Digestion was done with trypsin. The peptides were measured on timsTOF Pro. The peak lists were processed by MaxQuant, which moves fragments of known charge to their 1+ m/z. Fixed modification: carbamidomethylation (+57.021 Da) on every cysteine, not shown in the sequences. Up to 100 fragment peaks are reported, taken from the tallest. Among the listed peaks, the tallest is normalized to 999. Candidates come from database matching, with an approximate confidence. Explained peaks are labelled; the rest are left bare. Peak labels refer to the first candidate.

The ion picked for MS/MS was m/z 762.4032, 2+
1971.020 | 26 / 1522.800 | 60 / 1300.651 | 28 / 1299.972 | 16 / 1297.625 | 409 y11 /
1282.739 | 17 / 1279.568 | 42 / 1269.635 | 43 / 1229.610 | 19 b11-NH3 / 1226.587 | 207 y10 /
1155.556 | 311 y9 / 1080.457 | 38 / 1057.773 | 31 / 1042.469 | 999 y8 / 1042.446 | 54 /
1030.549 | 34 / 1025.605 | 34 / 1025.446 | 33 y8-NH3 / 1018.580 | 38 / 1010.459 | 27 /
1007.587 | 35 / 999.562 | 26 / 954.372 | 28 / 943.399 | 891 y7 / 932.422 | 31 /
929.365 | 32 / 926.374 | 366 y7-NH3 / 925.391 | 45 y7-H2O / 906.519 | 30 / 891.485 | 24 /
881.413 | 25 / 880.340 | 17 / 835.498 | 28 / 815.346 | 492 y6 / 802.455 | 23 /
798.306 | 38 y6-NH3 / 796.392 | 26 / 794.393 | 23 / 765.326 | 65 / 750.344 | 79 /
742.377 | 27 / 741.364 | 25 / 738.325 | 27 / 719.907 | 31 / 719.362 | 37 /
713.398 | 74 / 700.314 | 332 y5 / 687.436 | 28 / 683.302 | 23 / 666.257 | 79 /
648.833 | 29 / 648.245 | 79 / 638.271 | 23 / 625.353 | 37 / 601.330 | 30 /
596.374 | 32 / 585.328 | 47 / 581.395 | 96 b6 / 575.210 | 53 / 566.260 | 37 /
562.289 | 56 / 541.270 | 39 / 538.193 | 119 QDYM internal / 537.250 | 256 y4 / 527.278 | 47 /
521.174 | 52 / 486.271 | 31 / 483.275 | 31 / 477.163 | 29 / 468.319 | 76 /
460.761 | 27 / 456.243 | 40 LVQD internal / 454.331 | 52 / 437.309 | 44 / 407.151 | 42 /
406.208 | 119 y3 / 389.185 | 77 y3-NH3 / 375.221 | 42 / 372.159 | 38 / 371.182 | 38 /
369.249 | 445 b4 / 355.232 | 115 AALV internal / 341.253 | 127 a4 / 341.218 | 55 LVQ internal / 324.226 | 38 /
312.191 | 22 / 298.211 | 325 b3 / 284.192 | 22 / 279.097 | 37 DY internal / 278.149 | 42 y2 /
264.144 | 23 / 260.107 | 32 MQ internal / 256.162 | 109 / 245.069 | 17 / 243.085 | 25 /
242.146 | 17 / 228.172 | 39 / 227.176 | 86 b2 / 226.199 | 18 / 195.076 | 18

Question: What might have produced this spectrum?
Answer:
- LLAALVQDYMQMK 99%

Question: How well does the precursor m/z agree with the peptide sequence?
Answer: Taking 762.4017 as the calculated m/z, the error equals +2.0 ppm.

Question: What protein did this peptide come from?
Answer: Calcitonin (Calca, P70160), residues 48 to 60.

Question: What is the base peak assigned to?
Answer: Ion: y8. m/z: 1042.469. Corresponds to the last 8 residues (VQDYMQMK), charge 1+.